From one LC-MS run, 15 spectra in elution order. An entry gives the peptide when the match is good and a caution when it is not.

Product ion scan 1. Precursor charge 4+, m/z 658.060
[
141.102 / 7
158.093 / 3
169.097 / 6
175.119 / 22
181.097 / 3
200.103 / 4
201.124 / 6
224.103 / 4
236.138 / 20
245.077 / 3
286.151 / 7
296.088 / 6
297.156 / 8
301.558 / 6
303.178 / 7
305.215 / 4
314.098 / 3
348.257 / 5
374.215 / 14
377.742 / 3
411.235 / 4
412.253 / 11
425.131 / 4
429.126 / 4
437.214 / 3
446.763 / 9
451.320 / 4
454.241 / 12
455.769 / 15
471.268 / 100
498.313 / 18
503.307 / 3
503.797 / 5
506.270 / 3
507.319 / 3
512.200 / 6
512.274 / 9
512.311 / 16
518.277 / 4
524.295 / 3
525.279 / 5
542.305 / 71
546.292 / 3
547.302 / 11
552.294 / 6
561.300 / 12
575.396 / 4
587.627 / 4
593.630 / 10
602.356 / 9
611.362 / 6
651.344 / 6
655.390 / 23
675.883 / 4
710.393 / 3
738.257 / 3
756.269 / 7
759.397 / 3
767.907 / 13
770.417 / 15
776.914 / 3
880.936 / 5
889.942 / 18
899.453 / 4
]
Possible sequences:
- (tmtpro)-RRHS(ph)SLPTES(ph)DEDIAPAQR - moderate, 80%
- (tmtpro)-RRHS(ph)SLPT(ph)ESDEDIAPAQR - very weak, 10%
- (tmtpro)-RRHSS(ph)LPTES(ph)DEDIAPAQR - very weak, 5%
The peaks do not settle the modification site.
Organism: Mus musculus
Identified fragments for the first candidate: y1 175.119, y2 303.178, y3 374.215, y4 471.268, y4^2 236.138, y5 542.305, y6 655.390, y7 770.417, y8 899.453, b3^2 377.742, b6^2 561.300, y1-NH3 158.093, y2-NH3 286.151, y4-NH3 454.241, y5-NH3 525.279, b4-H3PO4^2 412.253, b5-H3PO4^2 455.769, b6-H3PO4^2 512.311, b6-H2O^2 552.294, b8-H3PO4^2 611.362, b8-H2O^2 651.344, b9-H3PO4^2 675.883, internal-AP-CO 141.102, internal-AP 169.097, internal-AQ 200.103, internal-SL 201.124, internal-DE 245.077, internal-PAQ 297.156, cleaved tag 305.215

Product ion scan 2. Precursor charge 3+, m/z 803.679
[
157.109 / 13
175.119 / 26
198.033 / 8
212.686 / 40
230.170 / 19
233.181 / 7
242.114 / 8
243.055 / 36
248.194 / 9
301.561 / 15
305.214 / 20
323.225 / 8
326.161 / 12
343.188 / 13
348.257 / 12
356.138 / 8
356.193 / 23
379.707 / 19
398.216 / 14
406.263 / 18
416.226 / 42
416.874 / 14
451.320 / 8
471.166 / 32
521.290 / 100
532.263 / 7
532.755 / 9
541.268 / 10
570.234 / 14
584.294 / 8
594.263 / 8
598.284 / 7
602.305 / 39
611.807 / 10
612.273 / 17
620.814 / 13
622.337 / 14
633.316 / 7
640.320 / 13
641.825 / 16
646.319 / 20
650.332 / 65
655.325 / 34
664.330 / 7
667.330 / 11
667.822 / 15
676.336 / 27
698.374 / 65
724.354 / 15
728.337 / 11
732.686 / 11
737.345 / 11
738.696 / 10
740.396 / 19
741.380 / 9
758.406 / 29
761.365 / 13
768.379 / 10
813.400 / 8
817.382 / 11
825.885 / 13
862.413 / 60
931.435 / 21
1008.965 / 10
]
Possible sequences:
- (tmtpro)-TDEPDS(ph)PS(ph)SRDWRPGSR - weak, 50%
- (tmtpro)-TDEPDS(ph)PSS(ph)RDWRPGSR - weak, 50%
The peaks do not settle the modification site.
Organism: Mus musculus
Identified fragments for the first candidate: y1 175.119, y4 416.226, y6 758.406, y6^2 379.707, b1 406.263, b2 521.290, b3 650.332, b5 862.413, y1-H2O 157.109, y4-H2O 398.216, y6-H2O 740.396, y6-NH3 741.380, y11-H3PO4^2 641.825, b6-H3PO4 931.435, a3 622.337, internal-PGS 242.114, cleaved tag 305.214

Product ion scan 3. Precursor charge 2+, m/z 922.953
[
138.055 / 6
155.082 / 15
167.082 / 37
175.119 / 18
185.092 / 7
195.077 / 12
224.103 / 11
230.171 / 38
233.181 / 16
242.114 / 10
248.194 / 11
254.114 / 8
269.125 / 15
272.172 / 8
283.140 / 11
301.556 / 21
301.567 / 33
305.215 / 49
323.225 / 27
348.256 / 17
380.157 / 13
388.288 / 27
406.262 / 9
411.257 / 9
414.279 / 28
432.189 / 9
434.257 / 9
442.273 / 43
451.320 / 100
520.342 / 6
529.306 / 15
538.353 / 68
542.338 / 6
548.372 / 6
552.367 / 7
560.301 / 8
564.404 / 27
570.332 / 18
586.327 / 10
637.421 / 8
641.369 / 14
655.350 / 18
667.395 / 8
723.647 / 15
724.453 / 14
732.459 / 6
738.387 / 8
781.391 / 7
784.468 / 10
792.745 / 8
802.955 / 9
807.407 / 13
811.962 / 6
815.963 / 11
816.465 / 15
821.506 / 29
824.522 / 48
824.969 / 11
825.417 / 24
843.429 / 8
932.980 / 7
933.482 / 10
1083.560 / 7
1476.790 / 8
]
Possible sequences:
- (tmtpro)-HSGS(ph)TS(ph)PYLK(tmtpro) - weak, 60%
- (tmtpro)-HSGST(ph)S(ph)PYLK(tmtpro) - very weak, 20%
- (tmtpro)-HSGS(ph)T(ph)SPYLK(tmtpro) - very weak, 5%
The peaks do not settle the modification site.
Organism: Mus musculus
Identified fragments for the first candidate: y1 451.320, y2 564.404, y4 824.522, b1 442.273, b2 529.306, b3 586.327, b4-H3PO4 655.350, a1 414.279, cleaved tag 305.215

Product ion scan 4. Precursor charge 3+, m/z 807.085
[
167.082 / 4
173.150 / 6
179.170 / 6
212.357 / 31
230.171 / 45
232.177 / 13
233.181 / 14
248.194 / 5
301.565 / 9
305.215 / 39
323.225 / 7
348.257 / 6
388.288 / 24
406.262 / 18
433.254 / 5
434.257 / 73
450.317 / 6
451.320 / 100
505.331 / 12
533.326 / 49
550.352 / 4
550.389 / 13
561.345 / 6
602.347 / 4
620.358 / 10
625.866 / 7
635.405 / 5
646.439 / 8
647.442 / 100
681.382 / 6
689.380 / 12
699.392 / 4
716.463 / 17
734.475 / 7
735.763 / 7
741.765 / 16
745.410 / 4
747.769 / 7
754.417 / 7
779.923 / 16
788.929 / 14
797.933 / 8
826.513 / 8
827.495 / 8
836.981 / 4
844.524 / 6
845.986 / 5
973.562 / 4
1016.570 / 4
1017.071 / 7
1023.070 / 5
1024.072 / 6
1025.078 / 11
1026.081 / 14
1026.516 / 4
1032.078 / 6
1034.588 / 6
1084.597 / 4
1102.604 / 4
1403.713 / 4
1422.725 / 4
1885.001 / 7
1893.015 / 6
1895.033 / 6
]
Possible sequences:
- (tmtpro)-EVSS(ph)K(tmtpro)EEQS(ph)PVK(tmtpro) - strong, 95%
- (tmtpro)-EVS(ph)SK(tmtpro)EEQS(ph)PVK(tmtpro) - very weak, 5%
The peaks do not settle the modification site.
Modified residues: a TMTpro tag on the N-terminus, phosphorylation on S4, a TMTpro tag on K5, phosphorylation on S9 and a TMTpro tag on K12; Molecular formula: C80[13C]21H172N18[15N]6O38P2; Backbone bonds with an ion: 6 of 11; Organism: Mus musculus
Identified fragments for the first candidate: y1 451.320, y2 550.389, y3 647.442, b1 434.257, b2 533.326, b3 620.358, y4-H3PO4 716.463, y5-H3PO4 844.524, y6-H3PO4 973.562, y7-H3PO4 1102.604, b3-H2O 602.347, b4-H3PO4 689.380, b5-H3PO4^2 561.345, b6-H3PO4^2 625.866, b8-H3PO4^2 754.417, a1 406.262, a2 505.331, cleaved tag 305.215

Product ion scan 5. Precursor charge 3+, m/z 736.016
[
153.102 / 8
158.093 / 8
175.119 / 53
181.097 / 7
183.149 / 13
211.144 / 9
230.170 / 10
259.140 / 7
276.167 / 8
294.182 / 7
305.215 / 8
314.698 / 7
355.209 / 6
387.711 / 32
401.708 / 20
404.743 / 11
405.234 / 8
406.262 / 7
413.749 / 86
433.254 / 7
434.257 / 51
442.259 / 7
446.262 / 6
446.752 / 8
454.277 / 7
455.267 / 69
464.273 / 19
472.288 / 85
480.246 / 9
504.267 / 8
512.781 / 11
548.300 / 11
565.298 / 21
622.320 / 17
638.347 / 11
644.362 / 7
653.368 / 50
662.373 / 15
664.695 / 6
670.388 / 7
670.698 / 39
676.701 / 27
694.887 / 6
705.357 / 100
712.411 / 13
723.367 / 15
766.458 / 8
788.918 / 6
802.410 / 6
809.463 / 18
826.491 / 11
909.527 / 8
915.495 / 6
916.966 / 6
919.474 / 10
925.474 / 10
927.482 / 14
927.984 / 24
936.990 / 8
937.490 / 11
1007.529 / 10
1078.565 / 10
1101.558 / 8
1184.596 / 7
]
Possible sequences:
- (tmtpro)-EMGT(ph)PLADT(ph)PTRPVTR - very strong, 99%
Modified residues: a TMTpro tag on the N-terminus, phosphorylation on T4 and phosphorylation on T9; Molecular formula: C81[13C]7H151N23[15N]2O34P2S; Backbone bonds with an ion: 8 of 15; Organism: Mus musculus
Identified fragments: y1 175.119, y2 276.167, y4 472.288, y5^2 314.698, y7 826.491, y7^2 413.749, b1 434.257, b2 565.298, b3 622.320, y1-NH3 158.093, y2-NH3 259.140, y4-H2O 454.277, y6-NH3 712.411, y7-NH3 809.463, y7-H2O^2 404.743, y7-NH3^2 405.234, y8-H3PO4 909.527, y9-H3PO4^2 512.781, y10-H3PO4^2 548.300, y12-H3PO4^2 653.368, b4-H3PO4 705.357, b5-H3PO4 802.410, b6-H3PO4 915.495, b8-H3PO4 1101.558, a1 406.262, internal-PL-CO 183.149, internal-PL 211.144, internal-PTR 355.209, cleaved tag 305.215

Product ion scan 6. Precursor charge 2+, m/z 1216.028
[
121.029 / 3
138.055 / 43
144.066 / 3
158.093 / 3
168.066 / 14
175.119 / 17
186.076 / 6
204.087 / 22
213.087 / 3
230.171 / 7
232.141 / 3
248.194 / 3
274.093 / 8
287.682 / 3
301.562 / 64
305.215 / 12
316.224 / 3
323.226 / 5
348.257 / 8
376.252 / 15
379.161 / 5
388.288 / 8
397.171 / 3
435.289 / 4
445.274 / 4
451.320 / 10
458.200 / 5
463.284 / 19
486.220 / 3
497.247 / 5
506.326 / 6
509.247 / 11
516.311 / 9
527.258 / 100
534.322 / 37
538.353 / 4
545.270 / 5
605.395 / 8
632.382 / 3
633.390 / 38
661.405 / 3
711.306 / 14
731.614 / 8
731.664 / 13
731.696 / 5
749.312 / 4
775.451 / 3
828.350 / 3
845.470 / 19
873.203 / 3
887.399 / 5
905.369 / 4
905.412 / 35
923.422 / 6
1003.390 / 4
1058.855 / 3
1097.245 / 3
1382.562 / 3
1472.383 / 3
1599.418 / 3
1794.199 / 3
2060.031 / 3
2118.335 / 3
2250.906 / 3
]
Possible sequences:
- (tmtpro)-ASAVPDPS(ph)SVDPPSDPS(ph)ADR - weak, 45%
- (tmtpro)-ASAVPDPSS(ph)VDPPSDPS(ph)ADR - very weak, 30%
- (tmtpro)-ASAVPDPS(ph)SVDPPS(ph)DPSADR - very weak, 5%
- (tmtpro)-ASAVPDPSS(ph)VDPPS(ph)DPSADR - very weak, 5%
The peaks do not settle the modification site.
Organism: Mus musculus
Identified fragments for the first candidate: y1 175.119, b1 376.252, b2 463.284, b3 534.322, b4 633.390, b6 845.470, y1-NH3 158.093, y5-H3PO4 527.258, y9-H3PO4 923.422, y9-H2O 1003.390, b2-H2O 445.274, b3-H2O 516.311, a1 348.257, a2 435.289, a3 506.326, a4 605.395, internal-PD 213.087, internal-DPPS 397.171, cleaved tag 305.215

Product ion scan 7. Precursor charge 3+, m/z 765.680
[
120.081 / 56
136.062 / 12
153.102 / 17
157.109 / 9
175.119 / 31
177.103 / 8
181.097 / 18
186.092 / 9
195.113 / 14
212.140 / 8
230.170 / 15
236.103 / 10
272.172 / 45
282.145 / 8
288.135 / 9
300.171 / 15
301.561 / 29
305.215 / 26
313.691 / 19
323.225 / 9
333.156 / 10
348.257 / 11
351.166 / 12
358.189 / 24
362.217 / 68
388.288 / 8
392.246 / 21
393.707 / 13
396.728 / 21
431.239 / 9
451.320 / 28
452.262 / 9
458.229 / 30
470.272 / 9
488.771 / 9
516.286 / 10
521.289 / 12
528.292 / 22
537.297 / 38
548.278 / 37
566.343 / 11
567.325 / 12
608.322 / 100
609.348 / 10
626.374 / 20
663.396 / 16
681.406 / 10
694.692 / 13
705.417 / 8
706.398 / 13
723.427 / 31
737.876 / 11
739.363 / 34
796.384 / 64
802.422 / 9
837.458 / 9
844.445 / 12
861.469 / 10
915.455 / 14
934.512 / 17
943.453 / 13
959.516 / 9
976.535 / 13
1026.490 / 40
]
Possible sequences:
- (tmtpro)-STDMGFT(ph)PPSS(ph)PPTRPR - very strong, 98%
Modified residues: a TMTpro tag on the N-terminus, phosphorylation on T7 and phosphorylation on S11; Molecular formula: C86[13C]7H150N24[15N]2O35P2S; Backbone bonds with an ion: 9 of 16; Organism: Mus musculus
Identified fragments: y1 175.119, y2 272.172, y5 626.374, y5^2 313.691, y6 723.427, y6^2 362.217, b1 392.246, b3 608.322, b4 739.363, b5 796.384, b6 943.453, y1-H2O 157.109, y5-NH3 609.348, y6-H2O 705.417, y6-NH3 706.398, y7-H3PO4^2 396.728, y9-H3PO4 976.535, y9-H3PO4^2 488.771, y10-H3PO4^2 537.297, b7-H3PO4 1026.490, a6 915.455, internal-PP 195.113, internal-PPS 282.145, internal-PPTR 452.262, F immonium 120.081, cleaved tag 305.215

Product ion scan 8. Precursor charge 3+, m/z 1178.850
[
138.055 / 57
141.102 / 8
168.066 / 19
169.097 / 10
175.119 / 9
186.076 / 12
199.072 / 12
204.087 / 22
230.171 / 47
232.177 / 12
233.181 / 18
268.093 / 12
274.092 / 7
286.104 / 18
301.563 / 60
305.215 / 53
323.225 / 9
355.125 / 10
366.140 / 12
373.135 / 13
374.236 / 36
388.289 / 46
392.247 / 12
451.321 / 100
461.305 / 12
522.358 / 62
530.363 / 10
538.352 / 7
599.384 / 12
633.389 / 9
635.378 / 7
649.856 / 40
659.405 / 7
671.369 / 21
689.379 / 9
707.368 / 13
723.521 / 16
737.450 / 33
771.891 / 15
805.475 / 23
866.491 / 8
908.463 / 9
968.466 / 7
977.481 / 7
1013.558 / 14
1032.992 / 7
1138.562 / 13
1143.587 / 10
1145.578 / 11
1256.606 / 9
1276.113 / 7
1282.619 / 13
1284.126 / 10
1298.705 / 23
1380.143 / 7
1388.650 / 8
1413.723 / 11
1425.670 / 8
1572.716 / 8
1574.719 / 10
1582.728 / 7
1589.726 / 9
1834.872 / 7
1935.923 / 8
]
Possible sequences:
- (ac)-SS(ph)SSSSS(ph)PK(tmtpro)EETYEEDREFESQAK(tmtpro) - very weak, 25%
- (ac)-SSS(ph)SSSS(ph)PK(tmtpro)EETYEEDREFESQAK(tmtpro) - very weak, 15%
- (ac)-S(ph)SSSSSS(ph)PK(tmtpro)EETYEEDREFESQAK(tmtpro) - very weak, 15%
- (ac)-SSSSSS(ph)S(ph)PK(tmtpro)EETYEEDREFESQAK(tmtpro) - very weak, 10%
The peaks do not settle the modification site.
Identified fragments for the first candidate: y1 451.321, y2 522.358, y4 737.450, y5 866.491, y6 1013.558, y8 1298.705, y8^2 649.856, y9 1413.723, y9^2 707.368, y10^2 771.891, y12 1834.872, y13 1935.923, y13^2 968.466, y14^2 1032.992, y3-NH3 633.389, b2-H3PO4 199.072, b3-H3PO4 286.104, b4-H3PO4 373.135, internal-PK(tmtpro)E 659.405, cleaved tag 305.215

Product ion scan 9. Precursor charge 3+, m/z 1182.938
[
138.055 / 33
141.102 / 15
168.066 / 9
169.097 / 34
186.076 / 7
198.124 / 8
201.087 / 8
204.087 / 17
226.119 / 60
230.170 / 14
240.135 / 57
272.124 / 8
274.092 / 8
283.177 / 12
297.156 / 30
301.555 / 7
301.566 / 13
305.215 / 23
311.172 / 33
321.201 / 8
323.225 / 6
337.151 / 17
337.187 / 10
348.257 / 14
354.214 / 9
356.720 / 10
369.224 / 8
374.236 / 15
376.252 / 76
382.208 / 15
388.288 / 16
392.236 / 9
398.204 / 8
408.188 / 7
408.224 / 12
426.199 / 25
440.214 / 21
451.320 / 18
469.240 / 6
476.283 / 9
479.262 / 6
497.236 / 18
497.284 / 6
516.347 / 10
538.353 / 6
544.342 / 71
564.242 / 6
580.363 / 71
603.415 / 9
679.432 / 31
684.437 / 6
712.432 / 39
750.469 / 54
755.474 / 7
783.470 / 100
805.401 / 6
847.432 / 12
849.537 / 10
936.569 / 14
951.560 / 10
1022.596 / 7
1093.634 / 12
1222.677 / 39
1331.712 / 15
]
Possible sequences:
- (tmtpro)-APAPAAPAAAEPQAEAPAAAAS(ph)SEQSVAVK(tmtpro)E - weak, 45%
- (tmtpro)-APAPAAPAAAEPQAEAPAAAASS(ph)EQSVAVK(tmtpro)E - weak, 40%
The peaks do not settle the modification site.
Organism: Mus musculus
Identified fragments for the first candidate: y2 580.363, y3 679.432, y4 750.469, y5 849.537, y6 936.569, b1 376.252, b3 544.342, b5 712.432, b6 783.470, b8 951.560, b9 1022.596, b10 1093.634, b11 1222.677, a1 348.257, a3 516.347, a5 684.437, a6 755.474, internal-PA-CO 141.102, internal-PA 169.097, internal-PQ-CO 198.124, internal-AE 201.087, internal-PQ 226.119, internal-APA 240.135, internal-AAE 272.124, internal-PQA 297.156, internal-APAA 311.172, internal-PAPA 337.187, internal-PAAAA 382.208, internal-PAPAA 408.224, internal-AEPQ 426.199, internal-PAAAE 440.214, internal-PAAPAA 479.262, internal-PQAEA 497.236, internal-AVK(tmtpro) 603.415, cleaved tag 305.215

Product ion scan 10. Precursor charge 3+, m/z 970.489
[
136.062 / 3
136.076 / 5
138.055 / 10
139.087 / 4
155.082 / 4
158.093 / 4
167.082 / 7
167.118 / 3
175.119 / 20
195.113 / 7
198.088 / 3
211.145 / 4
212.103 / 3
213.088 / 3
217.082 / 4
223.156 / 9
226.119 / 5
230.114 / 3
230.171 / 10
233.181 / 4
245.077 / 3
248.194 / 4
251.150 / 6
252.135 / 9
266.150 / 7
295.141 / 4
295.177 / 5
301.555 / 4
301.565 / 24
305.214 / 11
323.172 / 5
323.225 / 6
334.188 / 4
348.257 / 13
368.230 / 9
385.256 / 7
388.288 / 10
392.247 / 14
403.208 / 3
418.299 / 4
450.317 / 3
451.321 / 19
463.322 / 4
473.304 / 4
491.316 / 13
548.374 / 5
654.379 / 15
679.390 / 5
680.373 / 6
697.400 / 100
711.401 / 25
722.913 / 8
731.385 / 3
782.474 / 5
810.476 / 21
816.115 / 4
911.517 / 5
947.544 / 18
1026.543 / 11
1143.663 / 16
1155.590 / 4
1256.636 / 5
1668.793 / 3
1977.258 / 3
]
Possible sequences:
- (tmtpro)-SVYGVTDETQSQS(ph)PVHIPSQPIR - strong, 85%
- (tmtpro)-SVYGVTDETQS(ph)QSPVHIPSQPIR - very weak, 15%
The peaks do not settle the modification site.
Modified residues: a TMTpro tag on the N-terminus and phosphorylation on S13; Molecular formula: C117[13C]7H199N32[15N]2O44P; Backbone bonds with an ion: 14 of 22; Organism: Mus musculus
Identified fragments for the first candidate: y1 175.119, y3 385.256, y6 697.400, y8 947.544, y10 1143.663, b1 392.247, b2 491.316, b3 654.379, b4 711.401, b5 810.476, b6 911.517, b7 1026.543, b8 1155.590, b9 1256.636, y1-NH3 158.093, y3-NH3 368.230, y6-H2O 679.390, y6-NH3 680.373, b2-H2O 473.304, b13-H3PO4 1668.793, a2 463.322, a5 782.474, internal-IP 211.145, internal-TQ-H2O 212.103, internal-TD 217.082, internal-HI-CO 223.156, internal-QP 226.119, internal-TQ 230.114, internal-DE 245.077, internal-HI 251.150, internal-PVH 334.188, Y immonium 136.076, cleaved tag 305.214

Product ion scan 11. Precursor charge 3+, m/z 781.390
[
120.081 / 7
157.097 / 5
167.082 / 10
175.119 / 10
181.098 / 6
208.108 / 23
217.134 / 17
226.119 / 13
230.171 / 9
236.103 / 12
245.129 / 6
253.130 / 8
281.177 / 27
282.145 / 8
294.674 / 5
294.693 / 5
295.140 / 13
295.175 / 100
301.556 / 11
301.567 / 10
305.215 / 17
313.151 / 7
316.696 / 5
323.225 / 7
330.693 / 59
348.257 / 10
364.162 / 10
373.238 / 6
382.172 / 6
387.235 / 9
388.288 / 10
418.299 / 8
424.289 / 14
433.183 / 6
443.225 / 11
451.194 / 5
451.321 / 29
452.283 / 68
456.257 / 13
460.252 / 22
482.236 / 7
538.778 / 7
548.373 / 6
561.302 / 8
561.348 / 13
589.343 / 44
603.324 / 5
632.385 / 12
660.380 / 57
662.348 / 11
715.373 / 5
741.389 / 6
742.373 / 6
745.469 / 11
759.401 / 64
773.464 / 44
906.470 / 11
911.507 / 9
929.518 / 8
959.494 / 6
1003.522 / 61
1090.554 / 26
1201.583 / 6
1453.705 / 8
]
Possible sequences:
- (tmtpro)-FHALSS(ph)PQSPFPTTPTSR - moderate, 80%
- (tmtpro)-FHALS(ph)SPQSPFPTTPTSR - very weak, 20%
The peaks do not settle the modification site.
Organism: Mus musculus
Identified fragments for the first candidate: y1 175.119, y4 460.252, y5 561.302, y6 662.348, y7 759.401, y8 906.470, y9 1003.522, y10 1090.554, b1 452.283, b2 589.343, b2^2 295.175, b3 660.380, b3^2 330.693, b4 773.464, b4^2 387.235, y4-NH3 443.225, y7-H2O 741.389, y7-NH3 742.373, y11-NH3 1201.583, b6-H3PO4 929.518, a1 424.289, a2 561.348, a3 632.385, a4 745.469, internal-PF-CO 217.134, internal-PQ 226.119, internal-PF 245.129, internal-PQS-H2O 295.140, internal-PQS 313.151, F immonium 120.081, cleaved tag 305.215

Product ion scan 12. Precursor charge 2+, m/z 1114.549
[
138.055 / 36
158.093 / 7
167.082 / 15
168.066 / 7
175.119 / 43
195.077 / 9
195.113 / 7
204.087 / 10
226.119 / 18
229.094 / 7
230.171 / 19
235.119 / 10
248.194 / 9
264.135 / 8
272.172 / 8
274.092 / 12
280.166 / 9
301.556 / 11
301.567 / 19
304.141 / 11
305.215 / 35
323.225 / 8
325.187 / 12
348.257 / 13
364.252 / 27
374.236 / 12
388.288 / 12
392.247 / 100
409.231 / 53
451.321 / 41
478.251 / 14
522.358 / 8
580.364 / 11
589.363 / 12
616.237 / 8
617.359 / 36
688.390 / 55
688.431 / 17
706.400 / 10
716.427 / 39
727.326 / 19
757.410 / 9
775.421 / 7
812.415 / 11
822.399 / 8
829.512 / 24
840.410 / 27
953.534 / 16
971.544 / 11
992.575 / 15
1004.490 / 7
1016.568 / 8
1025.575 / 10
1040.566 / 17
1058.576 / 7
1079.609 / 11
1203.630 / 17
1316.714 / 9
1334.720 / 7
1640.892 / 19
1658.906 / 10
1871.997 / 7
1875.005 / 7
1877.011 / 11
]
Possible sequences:
- (tmtpro)-SPQVLYS(ph)PVSPLS(ph)PHR - moderate, 80%
- (tmtpro)-SPQVLYSPVS(ph)PLS(ph)PHR - very weak, 10%
The peaks do not settle the modification site.
Organism: Mus musculus
Identified fragments for the first candidate: y1 175.119, y3 409.231, b1 392.247, b3 617.359, b4 716.427, b5 829.512, b6 992.575, y1-NH3 158.093, y4-H3PO4 478.251, y6-H3PO4 688.390, y7-H3PO4 775.421, y9-H3PO4 971.544, a1 364.252, a3 589.363, a4 688.431, internal-PQ 226.119, internal-PH 235.119, internal-PQV 325.187, cleaved tag 305.215

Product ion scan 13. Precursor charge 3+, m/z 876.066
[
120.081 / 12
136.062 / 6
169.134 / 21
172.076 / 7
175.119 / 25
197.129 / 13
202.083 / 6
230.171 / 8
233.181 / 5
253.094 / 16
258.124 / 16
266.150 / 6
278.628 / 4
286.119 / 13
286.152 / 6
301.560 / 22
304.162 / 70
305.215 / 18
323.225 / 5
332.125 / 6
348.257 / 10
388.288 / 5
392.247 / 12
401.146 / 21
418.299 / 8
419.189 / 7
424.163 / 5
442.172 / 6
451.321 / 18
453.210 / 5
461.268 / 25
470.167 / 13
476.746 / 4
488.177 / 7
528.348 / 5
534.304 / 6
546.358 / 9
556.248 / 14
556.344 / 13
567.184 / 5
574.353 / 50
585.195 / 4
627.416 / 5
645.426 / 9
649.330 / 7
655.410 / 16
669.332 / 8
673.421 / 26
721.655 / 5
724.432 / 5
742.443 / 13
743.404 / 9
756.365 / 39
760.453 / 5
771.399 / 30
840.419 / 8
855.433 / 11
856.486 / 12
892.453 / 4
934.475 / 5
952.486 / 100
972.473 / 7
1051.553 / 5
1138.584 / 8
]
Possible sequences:
- (tmtpro)-SS(ph)IVSNS(ph)SFDSVPVSLHDER - weak, 50%
- (tmtpro)-SS(ph)IVSNSS(ph)FDSVPVSLHDER - weak, 45%
The peaks do not settle the modification site.
Organism: Mus musculus
Identified fragments for the first candidate: y1 175.119, y2 304.162, y3 419.189, y4 556.248, y4^2 278.628, y5 669.332, y6 756.365, y7 855.433, y8 952.486, y8^2 476.746, y9 1051.553, y10 1138.584, b1 392.247, b4 771.399, b6 972.473, y2-H2O 286.152, y8-H2O 934.475, b2-H3PO4 461.268, b3-H3PO4 574.353, b4-H3PO4 673.421, b5-H3PO4 760.453, b5-H2O 840.419, a4 743.404, internal-VP-CO 169.134, internal-VP 197.129, internal-SN 202.083, internal-HD 253.094, internal-SLHD 453.210, internal-PVSLH 534.304, internal-PVSLHD 649.330, F immonium 120.081, cleaved tag 305.215

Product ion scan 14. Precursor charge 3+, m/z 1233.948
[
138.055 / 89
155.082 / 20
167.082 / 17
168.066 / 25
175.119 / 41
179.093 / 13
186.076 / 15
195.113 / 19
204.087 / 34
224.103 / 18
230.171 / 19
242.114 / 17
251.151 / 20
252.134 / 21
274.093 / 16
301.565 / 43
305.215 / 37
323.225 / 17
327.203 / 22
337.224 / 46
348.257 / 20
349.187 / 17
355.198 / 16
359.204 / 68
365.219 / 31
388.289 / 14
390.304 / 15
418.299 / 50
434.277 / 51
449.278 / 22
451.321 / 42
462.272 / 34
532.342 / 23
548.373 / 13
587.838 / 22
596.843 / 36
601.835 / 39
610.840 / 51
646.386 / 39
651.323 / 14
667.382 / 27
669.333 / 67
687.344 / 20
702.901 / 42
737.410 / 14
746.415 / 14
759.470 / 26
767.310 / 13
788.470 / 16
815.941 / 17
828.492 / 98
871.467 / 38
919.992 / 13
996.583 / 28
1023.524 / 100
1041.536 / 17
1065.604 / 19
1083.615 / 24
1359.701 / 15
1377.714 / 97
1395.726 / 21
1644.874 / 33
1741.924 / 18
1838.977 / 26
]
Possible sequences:
- (tmtpro)-LNNLS(ph)PASHLASSSPPPGLPSGLPSGLPSGS(ph)PSR - weak, 50%
- (tmtpro)-LNNLS(ph)PASHLASSSPPPGLPS(ph)GLPSGLPSGSPSR - very weak, 20%
- (tmtpro)-LNNLSPAS(ph)HLASSSPPPGLPSGLPSGLPSGS(ph)PSR - very weak, 20%
The peaks do not settle the modification site.
Organism: Mus musculus
Identified fragments for the first candidate: y1 175.119, y3 359.204, y7 767.310, b1 418.299, b2 532.342, b3 646.386, b4 759.470, b6 1023.524, y7-H3PO4 669.333, y15-H3PO4 1377.714, y18-H3PO4 1644.874, y19-H3PO4 1741.924, y19-H3PO4^2 871.467, y20-H3PO4 1838.977, y20-H3PO4^2 919.992, b5-H3PO4 828.492, b7-H3PO4 996.583, b8-H3PO4 1083.615, b9-H3PO4^2 610.840, b10-H3PO4^2 667.382, b11-H3PO4^2 702.901, b12-H3PO4^2 746.415, a1 390.304, internal-PG 155.082, internal-PP 195.113, internal-PSG-H2O 224.103, internal-PSG 242.114, internal-HL 251.151, internal-PPG 252.134, internal-PPPG 349.187, internal-GLPS 355.198, internal-PPGL 365.219, internal-PPPGL 462.272, cleaved tag 305.215

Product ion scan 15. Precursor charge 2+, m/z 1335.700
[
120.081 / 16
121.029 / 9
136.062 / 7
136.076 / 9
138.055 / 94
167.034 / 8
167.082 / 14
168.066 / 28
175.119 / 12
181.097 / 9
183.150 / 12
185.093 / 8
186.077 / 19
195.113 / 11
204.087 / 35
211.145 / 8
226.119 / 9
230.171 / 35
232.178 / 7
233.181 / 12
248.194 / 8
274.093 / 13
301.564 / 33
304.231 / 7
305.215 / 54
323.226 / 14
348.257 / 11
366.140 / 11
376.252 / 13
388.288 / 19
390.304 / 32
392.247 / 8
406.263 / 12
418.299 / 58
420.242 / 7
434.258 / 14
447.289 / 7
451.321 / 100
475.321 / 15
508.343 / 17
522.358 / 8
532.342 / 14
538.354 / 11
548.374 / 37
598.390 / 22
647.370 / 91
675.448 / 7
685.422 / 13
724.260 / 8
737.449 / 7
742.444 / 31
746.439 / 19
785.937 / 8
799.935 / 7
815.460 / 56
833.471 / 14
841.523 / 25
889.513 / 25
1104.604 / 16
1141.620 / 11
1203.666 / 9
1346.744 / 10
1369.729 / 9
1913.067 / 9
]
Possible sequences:
- (tmtpro)-LGGDVSPT(ph)QIDVSQFGSFK(tmtpro) - moderate, 70%
- (tmtpro)-LGGDVS(ph)PTQIDVSQFGSFK(tmtpro) - very weak, 20%
The peaks do not settle the modification site.
Organism: Mus musculus
Identified fragments for the first candidate: y1 451.321, y2 598.390, y3 685.422, y4 742.444, y5 889.513, y7 1104.604, y8 1203.666, b1 418.299, b2 475.321, b3 532.342, b4 647.370, b5 746.439, b6 833.471, b6-H2O 815.460, b9-H3PO4 1141.620, b11-H3PO4 1369.729, a1 390.304, internal-SP-H2O 167.082, internal-SP 185.093, F immonium 120.081, cleaved tag 305.215

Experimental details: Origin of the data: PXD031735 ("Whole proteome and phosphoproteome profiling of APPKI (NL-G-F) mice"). Source species: Mus musculus. Sample conditions: material: brain. The proteins underwent trypsin digestion. The peptide ions were fragmented by HCD; the mass spectrometer was Q Exactive HF.